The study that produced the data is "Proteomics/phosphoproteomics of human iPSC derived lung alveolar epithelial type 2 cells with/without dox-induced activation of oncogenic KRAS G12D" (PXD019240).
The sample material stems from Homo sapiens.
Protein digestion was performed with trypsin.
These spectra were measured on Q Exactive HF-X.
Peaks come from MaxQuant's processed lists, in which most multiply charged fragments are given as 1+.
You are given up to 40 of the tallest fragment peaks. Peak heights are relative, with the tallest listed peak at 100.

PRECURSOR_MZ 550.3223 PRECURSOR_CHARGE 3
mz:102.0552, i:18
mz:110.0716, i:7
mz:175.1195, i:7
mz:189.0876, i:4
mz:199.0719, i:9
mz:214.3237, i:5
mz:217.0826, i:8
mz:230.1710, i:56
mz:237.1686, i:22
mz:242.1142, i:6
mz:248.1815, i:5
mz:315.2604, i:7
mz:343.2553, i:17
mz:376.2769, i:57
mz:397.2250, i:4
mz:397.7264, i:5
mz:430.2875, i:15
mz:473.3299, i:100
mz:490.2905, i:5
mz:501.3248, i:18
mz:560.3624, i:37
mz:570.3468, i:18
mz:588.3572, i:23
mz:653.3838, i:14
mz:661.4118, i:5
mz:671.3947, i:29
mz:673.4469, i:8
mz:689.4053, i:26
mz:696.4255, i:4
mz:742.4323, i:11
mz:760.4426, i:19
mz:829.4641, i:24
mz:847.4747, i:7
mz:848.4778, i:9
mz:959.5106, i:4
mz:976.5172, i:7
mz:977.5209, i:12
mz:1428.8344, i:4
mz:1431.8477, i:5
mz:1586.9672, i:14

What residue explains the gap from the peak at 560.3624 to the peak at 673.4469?
Taking the difference yields 113.0845, in agreement with leucine or isoleucine (L/I), residue mass 113.0841.

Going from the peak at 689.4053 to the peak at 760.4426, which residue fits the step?
Measured gap 71.0373 versus residue mass 71.0371: a match to alanine (A).

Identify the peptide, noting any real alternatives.
(+229.16)-LSASTASELSPK(+229.16)
Probability: 99%

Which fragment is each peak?
376.2769 (y1+), 473.3299 (y2+), 237.1686 (y2++), 560.3624 (y3+), 673.4469 (y4+), 343.2553 (b1+), 430.2875 (b2+), 501.3248 (b3+), 588.3572 (b4+), 689.4053 (b5+), 760.4426 (b6+), 847.4747 (b7+), 976.5172 (b8+), 570.3468 (b4-H2O+), 671.3947 (b5-H2O+), 742.4323 (b6-H2O+), 829.4641 (b7-H2O+), 315.2604 (a1+), 661.4118 (a5+), 189.0876 (int. ST), 199.0719 (int. SE-H2O), 217.0826 (int. SE), 102.0552 (imm. E), 230.1710 (tag ion)

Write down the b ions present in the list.
b1, b2, b3, b4, b5, b6, b7 and b8.